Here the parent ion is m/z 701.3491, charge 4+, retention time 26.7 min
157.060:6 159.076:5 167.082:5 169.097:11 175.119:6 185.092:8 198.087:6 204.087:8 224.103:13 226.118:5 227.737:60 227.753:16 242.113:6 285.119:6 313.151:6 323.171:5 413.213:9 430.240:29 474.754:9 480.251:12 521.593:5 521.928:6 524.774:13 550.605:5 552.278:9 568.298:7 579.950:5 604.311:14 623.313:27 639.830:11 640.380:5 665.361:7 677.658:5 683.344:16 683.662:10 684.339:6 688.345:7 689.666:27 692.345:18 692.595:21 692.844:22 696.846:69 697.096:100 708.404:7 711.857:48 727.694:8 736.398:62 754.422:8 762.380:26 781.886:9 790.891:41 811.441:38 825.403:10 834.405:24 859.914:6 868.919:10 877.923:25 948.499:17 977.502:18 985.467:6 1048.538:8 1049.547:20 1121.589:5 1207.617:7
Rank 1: APPQTQLPSGASSGTGSASATHGGGPLPGTR, 99%
Mods: none; Formula: C116H188N38O43; Matched intensity: 75%; Bond coverage: 20 of 30; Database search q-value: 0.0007; Measured neutral mass: 2801.367 Da
Assigned peaks:
mz,ion
159.076,int. AS
167.082,int. PS-H2O
169.097,b2
175.119,y1
185.092,int. PS
224.103,int. PSG-H2O
226.118,int. PQ
242.113,int. PSG
313.151,int. PSGA
323.171,int. PPQ
413.213,y4-NH3
430.240,y4
474.754,y10++
552.278,y12-NH3++
604.311,y13++
623.313,b6
639.830,y14++
640.380,y6
665.361,int. PPQTQL
683.344,y15++
689.666,y24+++
696.846,precursor-H2O++++
697.096,precursor-NH3++++
708.404,a7
711.857,y16++
736.398,b7
754.422,y8
762.380,y17++
781.886,y18-H2O++
790.891,y18++
811.441,y9
825.403,y19-H2O++
834.405,y19++
868.919,y20-H2O++
877.923,y20++
948.499,y10
977.502,b10
985.467,y23++
1048.538,b11
1049.547,y11
1207.617,y13

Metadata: The digestion used trypsin. Spectra were acquired by HCD fragmentation.